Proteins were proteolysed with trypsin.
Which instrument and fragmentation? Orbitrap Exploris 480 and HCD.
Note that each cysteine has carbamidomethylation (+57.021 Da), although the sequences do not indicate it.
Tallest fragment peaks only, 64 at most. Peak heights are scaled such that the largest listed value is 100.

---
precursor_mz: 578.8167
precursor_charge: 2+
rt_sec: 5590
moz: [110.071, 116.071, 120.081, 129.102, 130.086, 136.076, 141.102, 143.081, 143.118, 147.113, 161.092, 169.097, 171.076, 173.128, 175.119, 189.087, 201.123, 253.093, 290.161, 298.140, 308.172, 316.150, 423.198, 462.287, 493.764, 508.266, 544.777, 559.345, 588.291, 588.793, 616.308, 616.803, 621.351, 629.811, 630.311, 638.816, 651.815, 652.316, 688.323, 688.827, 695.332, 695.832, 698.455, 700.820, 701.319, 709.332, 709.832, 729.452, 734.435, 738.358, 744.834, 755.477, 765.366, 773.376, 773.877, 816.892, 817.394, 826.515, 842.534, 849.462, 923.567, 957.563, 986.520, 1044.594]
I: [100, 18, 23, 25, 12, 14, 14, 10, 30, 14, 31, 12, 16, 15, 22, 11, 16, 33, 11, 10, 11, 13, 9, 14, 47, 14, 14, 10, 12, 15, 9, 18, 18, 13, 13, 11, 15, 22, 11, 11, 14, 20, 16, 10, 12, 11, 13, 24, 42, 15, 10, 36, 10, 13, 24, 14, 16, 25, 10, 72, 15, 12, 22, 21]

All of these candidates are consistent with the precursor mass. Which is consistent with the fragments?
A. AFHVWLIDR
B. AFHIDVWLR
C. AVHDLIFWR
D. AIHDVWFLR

C: AVHDLIFWR.

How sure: almost certain
Fragment annotation: 175.119 y1+; 508.266 y3+; 621.351 y4+; 734.435 y5+; 849.462 y6+; 986.520 y7+; 493.764 y7++; 308.172 b3+; 423.198 b4+; 290.161 b3-H2O+; 143.118 a2+; 110.071 immonium H; 120.081 immonium F